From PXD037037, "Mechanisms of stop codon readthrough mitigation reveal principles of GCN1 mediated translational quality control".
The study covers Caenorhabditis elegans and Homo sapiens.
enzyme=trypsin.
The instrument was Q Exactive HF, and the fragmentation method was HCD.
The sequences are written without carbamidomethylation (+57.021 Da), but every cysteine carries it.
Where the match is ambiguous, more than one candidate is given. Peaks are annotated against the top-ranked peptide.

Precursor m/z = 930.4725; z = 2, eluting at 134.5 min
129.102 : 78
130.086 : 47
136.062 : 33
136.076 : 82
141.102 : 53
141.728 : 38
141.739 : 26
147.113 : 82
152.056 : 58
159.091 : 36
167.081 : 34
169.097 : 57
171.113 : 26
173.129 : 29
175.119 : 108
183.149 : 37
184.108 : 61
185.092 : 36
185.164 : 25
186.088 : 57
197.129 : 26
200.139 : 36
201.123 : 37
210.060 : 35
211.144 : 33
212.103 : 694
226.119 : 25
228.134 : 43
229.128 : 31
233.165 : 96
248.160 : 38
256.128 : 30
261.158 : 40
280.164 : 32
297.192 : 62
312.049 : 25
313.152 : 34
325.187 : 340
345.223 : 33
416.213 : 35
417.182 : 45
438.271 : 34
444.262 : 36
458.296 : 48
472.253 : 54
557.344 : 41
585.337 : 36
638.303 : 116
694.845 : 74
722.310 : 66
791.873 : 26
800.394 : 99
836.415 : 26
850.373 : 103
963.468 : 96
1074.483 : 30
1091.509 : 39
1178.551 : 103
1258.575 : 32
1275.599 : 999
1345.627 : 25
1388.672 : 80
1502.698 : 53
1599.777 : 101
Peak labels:
1275.599 y_11
212.103 internal PN
325.187 internal PNL
638.303 y_11^2
175.119 y_1
850.373 y_7
1178.551 y_10
1599.777 y_14
800.394 y_14^2
233.165 a_2
963.468 y_8
1388.672 y_12
694.845 y_12^2
184.108 internal PN-28
472.253 b_4
228.134 internal NL
557.344 a_5
261.158 b_2
1091.509 y_9
183.149 internal LP-28
200.139 internal NL-28
444.262 a_4
185.092 internal PS
585.337 b_5
167.081 internal PS-18
313.152 internal PSQ
211.144 internal LP
345.223 y_3
1258.575 y_11-17
1074.483 y_9-17
791.873 y_14-17^2
171.113 internal AV
Leading candidate: LFPNLPSQIQ(deam)CSEAVR
Probability correct: 50%
Precursor neutral mass: 1858.930 Da